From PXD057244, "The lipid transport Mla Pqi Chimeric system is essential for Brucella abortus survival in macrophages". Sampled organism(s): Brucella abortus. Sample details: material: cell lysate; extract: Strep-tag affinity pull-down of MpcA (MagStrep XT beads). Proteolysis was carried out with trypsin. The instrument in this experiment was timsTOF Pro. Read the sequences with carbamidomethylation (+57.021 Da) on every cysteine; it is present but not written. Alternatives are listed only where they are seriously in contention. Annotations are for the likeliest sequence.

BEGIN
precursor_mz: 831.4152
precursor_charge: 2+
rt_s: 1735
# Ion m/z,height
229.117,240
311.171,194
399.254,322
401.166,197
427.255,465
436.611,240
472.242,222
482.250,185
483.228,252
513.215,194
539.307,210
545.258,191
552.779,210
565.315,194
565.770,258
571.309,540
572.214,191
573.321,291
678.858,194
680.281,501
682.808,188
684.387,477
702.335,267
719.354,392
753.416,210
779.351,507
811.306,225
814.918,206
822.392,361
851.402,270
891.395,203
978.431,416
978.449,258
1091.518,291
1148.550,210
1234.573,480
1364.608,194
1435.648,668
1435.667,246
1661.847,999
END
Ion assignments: 891.395: y9, 978.431: y10 +S, 1091.518: y11 +L, 1148.550: y12 +G, 1364.608: y14 +ES, 682.808: y14^2+, 1435.648: y15 +A, 427.255: b4, 571.309: b6 +SG, 684.387: b7 +L, 565.770: y12-H2O^2+, 753.416: b8-H2O, 822.392: precursor-H2O^2+
Top candidate: LLAESGLSADQ(deam)VEGSGK (prob. 80%); anything else (prob. 20%)
Measured neutral mass: 1660.816 Da